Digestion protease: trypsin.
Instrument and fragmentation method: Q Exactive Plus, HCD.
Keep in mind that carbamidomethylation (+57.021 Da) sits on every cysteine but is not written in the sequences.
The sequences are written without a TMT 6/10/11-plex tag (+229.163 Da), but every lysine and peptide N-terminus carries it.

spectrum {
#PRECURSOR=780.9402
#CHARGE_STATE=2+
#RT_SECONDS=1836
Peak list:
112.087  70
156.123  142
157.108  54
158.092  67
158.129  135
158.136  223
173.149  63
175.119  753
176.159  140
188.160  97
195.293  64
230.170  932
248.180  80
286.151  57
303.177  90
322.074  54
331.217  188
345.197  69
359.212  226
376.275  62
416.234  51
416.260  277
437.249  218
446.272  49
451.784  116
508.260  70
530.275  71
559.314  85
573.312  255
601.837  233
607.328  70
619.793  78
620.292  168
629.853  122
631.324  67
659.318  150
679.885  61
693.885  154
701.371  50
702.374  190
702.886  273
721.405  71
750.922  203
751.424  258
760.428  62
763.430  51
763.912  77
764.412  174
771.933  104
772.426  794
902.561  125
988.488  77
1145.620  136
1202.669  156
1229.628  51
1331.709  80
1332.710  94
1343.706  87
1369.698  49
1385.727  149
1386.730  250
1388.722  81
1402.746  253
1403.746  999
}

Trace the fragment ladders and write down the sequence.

The precursor's neutral mass is 1559.866 Da, given m/z 780.9402 and charge 2+.

Series: y; read from: C-terminus; start: water plus a proton (19.018):
y1 175.119: +156.101 = R
y2 303.177: +128.058 = Q
y3 416.260: +113.083 = L/I
y5 902.561: +486.301 = possibly E + K(+229.16) (order not shown)
y? 1202.669: +300.108 = possibly H + Y, or N + W (order not shown)
Interval from the last y ion to the full peptide (MH+): 358.20 = E with the terminal +229.16

In the b series, reading runs from the N-terminus and begins at a proton (1.007):
b1 359.212: +358.205 = E with the terminal +229.16
b2 416.234: +57.022 = G
b3 530.275: +114.041 = N
b4 659.318: +129.043 = E
b6 1145.620: +486.302 = possibly E + K(+229.16) (order not shown)
Whole peptide (MH+, less water) minus the last b ion: 397.24 = an unread stretch

Putting the steps together: EGNE[gap 486.302]LQR. This is not a full sequence. L = Leu or Ile.

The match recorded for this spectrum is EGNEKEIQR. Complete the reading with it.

486.302 Da is K[TMT6plex]E, whose residues add up to 486.300.
The peptide's calculated mass is 1559.867 Da.

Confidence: secure
Fragment annotation:
112.087 imm(R-NH3)
157.108 y1-H2O
158.092 y1-NH3
175.119 y1
230.170 whole tag
286.151 y2-NH3
303.177 y2
331.217 a1
359.212 b1
416.234 b2
416.260 y3
451.784 y5^2+
530.275 b3
573.312 b6^2+
601.837 y8^2+
629.853 b7^2+
631.324 a4
659.318 b4
693.885 b8^2+
771.933 p-H2O^2+
772.426 p-NH3^2+
902.561 y5
1145.620 b6
1202.669 y8